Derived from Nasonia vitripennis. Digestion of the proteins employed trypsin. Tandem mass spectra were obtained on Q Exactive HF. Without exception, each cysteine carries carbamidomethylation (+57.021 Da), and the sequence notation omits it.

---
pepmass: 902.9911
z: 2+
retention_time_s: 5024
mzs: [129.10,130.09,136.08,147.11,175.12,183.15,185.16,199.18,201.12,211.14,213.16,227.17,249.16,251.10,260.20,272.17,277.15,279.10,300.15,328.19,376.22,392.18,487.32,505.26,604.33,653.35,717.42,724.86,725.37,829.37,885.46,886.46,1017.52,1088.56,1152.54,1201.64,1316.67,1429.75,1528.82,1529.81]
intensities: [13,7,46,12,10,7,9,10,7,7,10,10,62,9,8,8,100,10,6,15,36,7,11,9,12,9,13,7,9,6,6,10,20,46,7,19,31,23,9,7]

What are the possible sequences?
  YLVLDIADNATENIIK (99%)

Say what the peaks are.
129.10 (y1-H2O), 130.09 (y1-NH3), 136.08 (imm. Y), 147.11 (y1), 185.16 (int(LV-CO)), 199.18 (int(II-CO)), 213.16 (int(LV)), 227.17 (int(II)), 249.16 (a2), 260.20 (y2), 277.15 (b2), 300.15 (int(DIA)), 328.19 (int(VLD)), 376.22 (b3), 487.32 (y4), 604.33 (b5), 717.42 (b6), 1017.52 (b9), 1088.56 (b10), 1201.64 (y11), 1316.67 (y12), 1429.75 (y13), 1528.82 (y14)

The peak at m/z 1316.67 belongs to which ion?
The peak at m/z 1316.67 is y12: the last 12 residues (DIADNATENIIK), charge 1+.

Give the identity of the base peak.
The ion b2 accounts for m/z 277.15: the first 2 residues (YL), charge 1+.